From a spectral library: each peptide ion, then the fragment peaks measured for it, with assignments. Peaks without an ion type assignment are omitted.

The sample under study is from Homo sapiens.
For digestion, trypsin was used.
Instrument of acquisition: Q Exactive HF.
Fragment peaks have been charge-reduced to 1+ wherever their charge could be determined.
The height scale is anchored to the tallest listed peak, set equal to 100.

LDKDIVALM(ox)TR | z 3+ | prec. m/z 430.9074
158.093 12 y1-NH3
175.119 67 y1
201.123 48 a2
229.117 14 b2
276.166 17 y2
357.212 11 b3
359.203 37 y3-CH4SO
423.203 31 y3
444.245 11 a4
454.232 13 b4-H2O
472.237 29 b4
536.285 41 y4
543.325 100 y5-CH4SO
585.321 28 b5
607.324 52 y5
Confidence in the match: 0.99